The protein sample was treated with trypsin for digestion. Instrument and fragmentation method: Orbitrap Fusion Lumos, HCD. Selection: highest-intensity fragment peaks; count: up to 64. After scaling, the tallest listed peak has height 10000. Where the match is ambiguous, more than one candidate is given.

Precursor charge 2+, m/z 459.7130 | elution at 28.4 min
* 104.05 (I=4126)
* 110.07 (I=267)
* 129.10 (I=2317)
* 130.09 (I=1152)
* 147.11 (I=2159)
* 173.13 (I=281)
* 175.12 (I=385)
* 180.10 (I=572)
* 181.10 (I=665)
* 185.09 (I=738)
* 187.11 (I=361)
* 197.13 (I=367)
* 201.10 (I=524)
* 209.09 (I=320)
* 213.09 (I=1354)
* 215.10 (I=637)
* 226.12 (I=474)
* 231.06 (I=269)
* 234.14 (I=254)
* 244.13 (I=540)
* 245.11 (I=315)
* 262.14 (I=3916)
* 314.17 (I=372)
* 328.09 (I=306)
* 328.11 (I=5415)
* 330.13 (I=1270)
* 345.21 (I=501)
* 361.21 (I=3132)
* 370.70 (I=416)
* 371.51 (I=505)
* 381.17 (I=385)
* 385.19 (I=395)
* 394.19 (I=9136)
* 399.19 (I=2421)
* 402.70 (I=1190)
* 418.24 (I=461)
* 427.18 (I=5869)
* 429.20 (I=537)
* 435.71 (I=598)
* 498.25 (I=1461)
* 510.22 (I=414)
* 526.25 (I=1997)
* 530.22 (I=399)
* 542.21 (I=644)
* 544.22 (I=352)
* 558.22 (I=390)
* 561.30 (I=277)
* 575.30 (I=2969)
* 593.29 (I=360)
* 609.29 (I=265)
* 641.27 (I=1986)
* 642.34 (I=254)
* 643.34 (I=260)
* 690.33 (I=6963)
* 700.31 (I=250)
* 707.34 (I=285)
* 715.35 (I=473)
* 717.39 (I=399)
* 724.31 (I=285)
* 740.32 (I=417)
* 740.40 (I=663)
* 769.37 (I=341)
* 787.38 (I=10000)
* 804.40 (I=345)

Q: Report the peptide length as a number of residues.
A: The peptide has 8 residues.

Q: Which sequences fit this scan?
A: MPDDVVDK
Confidence: secure, 99%

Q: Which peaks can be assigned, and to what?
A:
y1 147.11
y2 262.14
y3 361.21
y5 575.30
y6 690.33
y7 787.38
y7^2 394.19
b5 558.22
y1-H2O 129.10
y1-NH3 130.09
y2-H2O 244.13
y2-NH3 245.11
y7-H2O 769.37
y7-H2O^2 385.19
a2 201.10
a5 530.22
int. PD-CO 185.09
int. DV-CO 187.11
int. PD 213.09
int. DV 215.10
int. DD 231.06
int. DVV 314.17
int. PDD 328.11
int. DDV 330.13
int. PDDV 427.18
int. DDVV 429.20
int. PDDVV 526.25
int. PDDVVD 641.27
Imm-M 104.05

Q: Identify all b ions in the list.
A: b5.

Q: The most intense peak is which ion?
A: The peak at m/z 787.38 is y7: the last 7 residues (PDDVVDK), charge 1+.